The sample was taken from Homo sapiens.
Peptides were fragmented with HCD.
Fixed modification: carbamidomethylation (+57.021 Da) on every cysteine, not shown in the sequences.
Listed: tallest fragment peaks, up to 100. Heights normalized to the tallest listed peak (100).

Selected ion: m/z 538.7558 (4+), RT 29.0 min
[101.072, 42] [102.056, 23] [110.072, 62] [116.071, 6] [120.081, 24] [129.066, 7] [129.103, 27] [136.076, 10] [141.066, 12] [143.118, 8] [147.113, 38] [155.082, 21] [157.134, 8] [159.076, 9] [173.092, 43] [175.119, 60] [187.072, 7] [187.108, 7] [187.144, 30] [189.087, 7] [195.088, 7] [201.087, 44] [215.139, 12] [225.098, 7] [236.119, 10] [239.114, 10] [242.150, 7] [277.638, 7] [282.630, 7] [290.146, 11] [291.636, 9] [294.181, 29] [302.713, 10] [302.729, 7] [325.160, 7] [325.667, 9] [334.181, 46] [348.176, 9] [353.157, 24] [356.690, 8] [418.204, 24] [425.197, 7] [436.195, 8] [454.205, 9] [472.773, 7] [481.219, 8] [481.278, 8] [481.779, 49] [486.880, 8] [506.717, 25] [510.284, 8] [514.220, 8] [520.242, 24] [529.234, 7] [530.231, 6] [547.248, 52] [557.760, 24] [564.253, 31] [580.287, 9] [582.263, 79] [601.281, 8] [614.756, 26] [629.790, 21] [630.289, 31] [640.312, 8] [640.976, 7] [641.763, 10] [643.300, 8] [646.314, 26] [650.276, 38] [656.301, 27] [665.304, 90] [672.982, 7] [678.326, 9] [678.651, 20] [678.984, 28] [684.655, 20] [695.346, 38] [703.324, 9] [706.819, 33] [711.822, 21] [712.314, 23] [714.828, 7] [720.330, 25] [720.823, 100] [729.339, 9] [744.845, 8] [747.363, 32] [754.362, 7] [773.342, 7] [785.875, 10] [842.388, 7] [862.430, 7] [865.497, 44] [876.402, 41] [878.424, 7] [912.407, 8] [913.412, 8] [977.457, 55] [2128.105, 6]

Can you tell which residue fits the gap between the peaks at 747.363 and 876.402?
With a residue mass of 129.043, glutamate (E) matches the gap of 129.039.

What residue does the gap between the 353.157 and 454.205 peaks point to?
The gap comes to 101.048. The residue that fits is threonine (T), residue mass 101.048.

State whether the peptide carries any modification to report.
No modification to report.

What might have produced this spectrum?
TGGHTQIQAGSHTETVEQDR, probability 99%

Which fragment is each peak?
{"immonium Q": 101.072, "immonium E": 102.056, "immonium H": 110.072, "internal AG": 129.066, "b2-H2O": 141.066, "b2": 159.076, "y1": 175.119, "internal GH": 195.088, "internal SH": 225.098, "internal HT": 239.114, "internal QI": 242.150, "b6-H2O(2+)": 282.630, "y2": 290.146, "b6(2+)": 291.636, "a4": 325.160, "b7(2+)": 348.176, "b4": 353.157, "y3": 418.204, "b5-H2O": 436.195, "b5": 454.205, "y4-H2O": 529.234, "y4": 547.248, "y9(2+)": 557.760, "b6-H2O": 564.253, "b6": 582.263, "y10(2+)": 601.281, "y11(2+)": 629.790, "b13-NH3(2+)": 630.289, "y5": 646.314, "y12-H2O(2+)": 656.301, "y12(2+)": 665.304, "b7-NH3": 678.326, "b7": 695.346, "b14(2+)": 703.324, "y13-H2O(2+)": 720.330, "y13-NH3(2+)": 720.823, "y13(2+)": 729.339, "b15-H2O(2+)": 744.845, "y6": 747.363, "y14(2+)": 785.875, "y7": 876.402, "y8": 977.457}

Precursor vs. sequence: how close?
Taking 538.7558 as the calculated m/z, the error equals 0.0 ppm.

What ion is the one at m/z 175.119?
It is y1 at m/z 175.119: the last residue (R), charge 1+.

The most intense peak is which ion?
m/z 720.823 represents y13-NH3(2+), namely the last 13 residues (QAGSHTETVEQDR), charge 2+ after loss of ammonia.